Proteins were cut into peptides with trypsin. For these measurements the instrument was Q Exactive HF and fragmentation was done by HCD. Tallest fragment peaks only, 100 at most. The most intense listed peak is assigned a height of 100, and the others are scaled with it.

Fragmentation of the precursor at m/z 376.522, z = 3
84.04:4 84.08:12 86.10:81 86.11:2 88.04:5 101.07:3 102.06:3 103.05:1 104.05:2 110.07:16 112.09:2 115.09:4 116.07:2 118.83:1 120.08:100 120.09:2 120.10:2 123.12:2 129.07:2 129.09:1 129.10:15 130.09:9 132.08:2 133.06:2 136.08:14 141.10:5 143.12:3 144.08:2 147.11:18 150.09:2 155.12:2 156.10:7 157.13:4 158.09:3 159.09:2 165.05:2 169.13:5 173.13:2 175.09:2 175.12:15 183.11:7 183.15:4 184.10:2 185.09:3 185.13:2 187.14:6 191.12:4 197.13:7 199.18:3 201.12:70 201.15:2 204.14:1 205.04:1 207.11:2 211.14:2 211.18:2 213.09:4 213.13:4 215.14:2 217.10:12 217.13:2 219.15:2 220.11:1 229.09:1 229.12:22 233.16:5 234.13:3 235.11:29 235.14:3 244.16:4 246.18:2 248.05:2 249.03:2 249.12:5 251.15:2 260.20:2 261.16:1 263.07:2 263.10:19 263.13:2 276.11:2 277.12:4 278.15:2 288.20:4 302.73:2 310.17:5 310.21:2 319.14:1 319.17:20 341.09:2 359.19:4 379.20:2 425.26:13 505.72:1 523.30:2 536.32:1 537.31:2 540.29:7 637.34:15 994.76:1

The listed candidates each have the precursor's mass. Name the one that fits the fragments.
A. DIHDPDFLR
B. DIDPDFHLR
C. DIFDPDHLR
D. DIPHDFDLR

Final answer: C, DIFDPDHLR. Matched b and y ions per candidate: 3 for A, 5 for B, 8 for C and 3 for D.

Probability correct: 99%
What each peak is:
- 86.10: imm(L/I)
- 88.04: a1
- 110.07: imm(H)
- 112.09: imm(R-NH3)
- 120.08: imm(F)
- 158.09: y1-NH3
- 175.12: y1
- 185.09: internal DP-CO
- 201.12: a2
- 213.09: internal DP
- 213.13: y3²⁺
- 229.12: b2
- 235.11: internal FD-CO
- 251.15: internal HL
- 263.10: internal FD
- 288.20: y2
- 310.17: y5-H2O²⁺
- 319.17: y5²⁺
- 425.26: y3
- 540.29: y4
- 637.34: y5